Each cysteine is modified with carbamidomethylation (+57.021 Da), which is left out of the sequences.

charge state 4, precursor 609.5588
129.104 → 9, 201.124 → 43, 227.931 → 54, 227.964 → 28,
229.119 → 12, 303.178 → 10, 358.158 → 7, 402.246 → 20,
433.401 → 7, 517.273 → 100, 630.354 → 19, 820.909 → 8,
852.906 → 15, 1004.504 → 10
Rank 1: DLETEVKGKGM[+15.9949]QVSADTLDVQR
Match probability: 0.90
Mods: oxidation on M11 | Elemental formula: C100H171N29O39S | Calculated monoisotopic mass: 2434.2010 Da | Error: +2.1 ppm | Cleavages seen: 8 of 21 | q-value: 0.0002 | Neutral mass: 2434.206 Da | Stretches of unproven order: D1-L2, T4-V13, S14-D16, Q21-R22
Peak identities:
a2 201.124
b2 229.119
y2 303.178
b3 358.158
y3 402.246
y4 517.273
y5 630.354
b16++ 852.906
y9 1004.504

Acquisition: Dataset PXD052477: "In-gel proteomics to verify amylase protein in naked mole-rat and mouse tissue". The study's record names Mus musculus and Heterocephalus glaber. Sample details: extract: in-gel tryptic digest. enzyme=trypsin. Instrument: Orbitrap Exploris 480; fragmentation: HCD.